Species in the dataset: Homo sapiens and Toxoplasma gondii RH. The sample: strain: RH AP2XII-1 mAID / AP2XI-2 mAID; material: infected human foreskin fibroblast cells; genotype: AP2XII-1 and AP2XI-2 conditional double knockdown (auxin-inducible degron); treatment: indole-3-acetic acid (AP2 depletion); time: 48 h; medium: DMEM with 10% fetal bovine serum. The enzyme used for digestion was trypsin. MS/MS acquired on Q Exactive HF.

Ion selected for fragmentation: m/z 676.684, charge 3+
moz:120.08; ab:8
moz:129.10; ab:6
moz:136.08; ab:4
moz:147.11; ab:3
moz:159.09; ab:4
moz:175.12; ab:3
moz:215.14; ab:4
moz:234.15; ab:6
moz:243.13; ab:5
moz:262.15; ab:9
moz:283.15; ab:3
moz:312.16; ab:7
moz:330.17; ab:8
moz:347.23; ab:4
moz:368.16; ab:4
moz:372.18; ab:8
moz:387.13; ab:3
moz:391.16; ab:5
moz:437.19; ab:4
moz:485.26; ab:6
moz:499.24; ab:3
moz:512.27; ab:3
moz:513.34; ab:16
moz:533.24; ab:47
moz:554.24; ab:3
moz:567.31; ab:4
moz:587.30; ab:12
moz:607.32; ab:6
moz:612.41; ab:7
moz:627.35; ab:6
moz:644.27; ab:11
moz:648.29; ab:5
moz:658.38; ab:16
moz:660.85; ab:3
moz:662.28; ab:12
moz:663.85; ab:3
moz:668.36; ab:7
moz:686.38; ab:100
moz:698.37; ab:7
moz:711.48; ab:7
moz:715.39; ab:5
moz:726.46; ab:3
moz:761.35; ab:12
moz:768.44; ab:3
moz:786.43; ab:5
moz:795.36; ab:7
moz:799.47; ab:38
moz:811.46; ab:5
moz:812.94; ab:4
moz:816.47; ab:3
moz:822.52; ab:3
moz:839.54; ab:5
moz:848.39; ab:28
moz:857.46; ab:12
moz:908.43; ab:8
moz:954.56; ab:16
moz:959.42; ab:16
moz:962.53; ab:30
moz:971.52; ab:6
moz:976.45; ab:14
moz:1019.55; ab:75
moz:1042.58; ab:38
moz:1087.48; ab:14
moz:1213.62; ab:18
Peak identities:
147.11	y1
533.24	y4
662.28	y5
761.35	y6
848.39	y7
976.45	y8
243.13	b2
372.18	b3
485.26	b4
698.37	b7
811.46	b8
129.10	y1-H2O
644.27	y5-H2O
959.42	y8-NH3
1087.48	y9-NH3
215.14	a2
387.13	int. EPC(+57.02)
ID: LEELVGGLLQQSVEPC(+57.02)EK (99%)
Mods: carbamidomethylation on C16; Matched intensity: 27%; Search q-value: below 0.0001; From protein: Heat shock protein (BN1205_000570, B6KHU4); Residues: 405-422; Measured neutral mass: 2027.030 Da; Residues whose order the peaks leave open: L1-E2, V5-G7, L9-Q10, P15-E17
Likely interfering peptide: DAFGYLPVIDSR, 2+, precursor 676.85. Ions: y1 175.12, y2 262.15, b4 391.16, y6 686.38, y7 799.47, y8 962.53, y9 1019.55